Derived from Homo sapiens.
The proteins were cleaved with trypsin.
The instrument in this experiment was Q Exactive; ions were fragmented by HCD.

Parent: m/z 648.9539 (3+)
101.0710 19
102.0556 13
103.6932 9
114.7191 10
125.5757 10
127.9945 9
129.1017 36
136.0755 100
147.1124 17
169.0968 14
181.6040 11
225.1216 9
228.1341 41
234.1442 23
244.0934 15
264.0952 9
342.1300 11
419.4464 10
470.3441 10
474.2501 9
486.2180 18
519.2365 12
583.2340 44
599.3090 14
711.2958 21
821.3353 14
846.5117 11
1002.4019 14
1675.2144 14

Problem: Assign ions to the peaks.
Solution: 147.1124 -> y1 +K | 234.1442 -> y2 +S | 583.2340 -> y5 +SM[Oxidation]D | 711.2958 -> y6 +Q | 228.1341 -> b2 +IN | 486.2180 -> b4 +EE | 129.1017 -> y1-H2O | 519.2365 -> y5-CH4SO | 244.0934 -> int. NE | 101.0710 -> Imm-Q | 102.0556 -> Imm-E | 136.0755 -> Imm-Y

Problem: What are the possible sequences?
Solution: {"INEELESQYQQSM[Oxidation]DSK": "99%"}